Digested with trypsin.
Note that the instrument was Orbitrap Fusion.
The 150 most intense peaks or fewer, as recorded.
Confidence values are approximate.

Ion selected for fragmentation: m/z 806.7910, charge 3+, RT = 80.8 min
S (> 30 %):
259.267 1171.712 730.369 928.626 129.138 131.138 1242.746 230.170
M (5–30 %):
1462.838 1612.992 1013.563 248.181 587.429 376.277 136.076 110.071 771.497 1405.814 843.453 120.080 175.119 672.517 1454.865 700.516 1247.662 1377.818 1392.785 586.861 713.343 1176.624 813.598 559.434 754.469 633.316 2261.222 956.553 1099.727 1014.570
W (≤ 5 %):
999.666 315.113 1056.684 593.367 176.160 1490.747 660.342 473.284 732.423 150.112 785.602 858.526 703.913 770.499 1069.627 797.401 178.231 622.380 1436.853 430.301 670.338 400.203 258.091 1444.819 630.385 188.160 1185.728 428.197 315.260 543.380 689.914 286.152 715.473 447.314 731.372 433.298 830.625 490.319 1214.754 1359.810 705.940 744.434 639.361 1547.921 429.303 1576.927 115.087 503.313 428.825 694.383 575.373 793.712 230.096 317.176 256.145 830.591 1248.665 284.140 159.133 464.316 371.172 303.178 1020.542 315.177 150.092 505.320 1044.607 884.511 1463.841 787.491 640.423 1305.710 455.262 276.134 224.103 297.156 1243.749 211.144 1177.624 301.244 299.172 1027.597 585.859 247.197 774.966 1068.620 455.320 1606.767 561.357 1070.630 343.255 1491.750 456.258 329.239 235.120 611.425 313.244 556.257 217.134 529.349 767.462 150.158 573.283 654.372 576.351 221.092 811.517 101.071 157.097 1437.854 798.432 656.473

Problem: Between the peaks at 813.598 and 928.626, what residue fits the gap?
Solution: Subtraction gives 115.028, which matches the residue mass of aspartate (D) (115.027).

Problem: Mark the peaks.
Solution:
| m/z | ion |
|---|---|
| 129.138 | tag reporter |
| 131.138 | tag reporter |
| 136.076 | immonium Y |
| 175.119 | y(1)+ |
| 211.144 | int. IP |
| 221.092 | int. YG |
| 230.096 | int. PC[Carbamidomethyl]-CO |
| 230.170 | intact tag |
| 258.091 | int. PC[Carbamidomethyl] |
| 286.152 | y(3)-NH3+ |
| 299.172 | int. GLGA |
| 303.178 | y(3)+ |
| 315.113 | int. PC[Carbamidomethyl]G |
| 428.197 | int. IPC[Carbamidomethyl]G |
| 456.258 | y(5)-NH3+ |
| 473.284 | y(5)+ |
| 556.257 | int. PC[Carbamidomethyl]GLGA |
| 559.434 | a(1)+ |
| 587.429 | b(1)+ |
| 633.316 | y(6)+ |
| 672.517 | a(2)+ |
| 700.516 | b(2)+ |
| 713.343 | y(7)-NH3+ |
| 730.369 | y(7)+ |
| 731.372 | y(7)+ isotope |
| 785.602 | a(3)+ |
| 813.598 | b(3)+ |
| 843.453 | y(8)+ |
| 928.626 | b(4)+ |
| 999.666 | b(5)+ |
| 1013.563 | y(10)+ |
| 1014.570 | y(10)+ isotope |
| 1056.684 | b(6)+ |
| 1171.712 | b(7)+ |
| 1176.624 | y(11)+ |
| 1177.624 | y(11)+ isotope |
| 1214.754 | a(8)+ |
| 1242.746 | b(8)+ |
| 1243.749 | b(8)+ isotope |
| 1247.662 | y(12)+ |
| 1248.665 | y(12)+ isotope |
| 1377.818 | a(9)+ |
| 1405.814 | b(9)+ |
| 1444.819 | b(10)-H2O+ |
| 1462.838 | b(10)+ |
| 1463.841 | b(10)+ isotope |
| 1490.747 | y(15)+ |
| 1491.750 | y(15)+ isotope |

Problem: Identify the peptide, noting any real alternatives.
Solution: [TMT6plex]-K[TMT6plex]IIDAGDAYGLIPC[Carbamidomethyl]GLGAR (prob. 99%)